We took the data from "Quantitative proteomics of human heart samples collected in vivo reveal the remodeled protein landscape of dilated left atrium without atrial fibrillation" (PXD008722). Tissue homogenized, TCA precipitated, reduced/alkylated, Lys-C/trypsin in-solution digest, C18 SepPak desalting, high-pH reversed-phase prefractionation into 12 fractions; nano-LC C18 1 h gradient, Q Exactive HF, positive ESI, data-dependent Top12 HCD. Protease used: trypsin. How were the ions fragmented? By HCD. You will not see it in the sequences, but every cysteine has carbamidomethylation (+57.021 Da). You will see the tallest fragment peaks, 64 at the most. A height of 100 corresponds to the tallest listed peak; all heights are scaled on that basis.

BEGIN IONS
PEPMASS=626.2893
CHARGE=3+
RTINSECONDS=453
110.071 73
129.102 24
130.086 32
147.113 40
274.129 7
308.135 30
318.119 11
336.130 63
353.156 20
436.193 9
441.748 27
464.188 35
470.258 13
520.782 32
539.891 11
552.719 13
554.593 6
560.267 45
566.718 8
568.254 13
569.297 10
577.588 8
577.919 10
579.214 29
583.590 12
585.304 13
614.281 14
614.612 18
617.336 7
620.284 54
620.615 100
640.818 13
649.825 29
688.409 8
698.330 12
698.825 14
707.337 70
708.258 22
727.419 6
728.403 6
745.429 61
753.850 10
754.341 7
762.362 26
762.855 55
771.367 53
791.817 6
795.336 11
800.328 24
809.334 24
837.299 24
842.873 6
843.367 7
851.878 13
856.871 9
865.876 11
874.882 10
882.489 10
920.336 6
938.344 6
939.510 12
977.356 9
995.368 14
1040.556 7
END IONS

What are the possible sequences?
(pyro)-QSHQDEETGHGQRGSIK
Confidence in the match: 0.99

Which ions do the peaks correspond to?
- 110.071: imm(H)
- 129.102: y1-18
- 130.086: y1-17
- 147.113: y1
- 308.135: a3
- 318.119: b3-18
- 336.130: b3
- 353.156: internal-SHQ
- 436.193: a4
- 441.748: y8^2
- 464.188: b4
- 470.258: y9^2
- 520.782: y10^2
- 560.267: y15^3
- 566.718: b10^2
- 579.214: b5
- 585.304: y11^2
- 620.284: parent-18^3
- 620.615: parent-17^3
- 640.818: y12-18^2
- 649.825: y12^2
- 688.409: y6
- 698.330: y13-18^2
- 698.825: y13-17^2
- 707.337: y13^2
- 708.258: b6
- 727.419: y7-18
- 728.403: y7-17
- 745.429: y7
- 762.362: y14-18^2
- 762.855: y14-17^2
- 771.367: y14^2
- 800.328: b15-18^2
- 809.334: b15^2
- 837.299: b7
- 856.871: b16-18^2
- 865.876: b16^2
- 882.489: y8
- 920.336: b8-18
- 938.344: b8
- 939.510: y9
- 977.356: b9-18
- 995.368: b9
- 1040.556: y10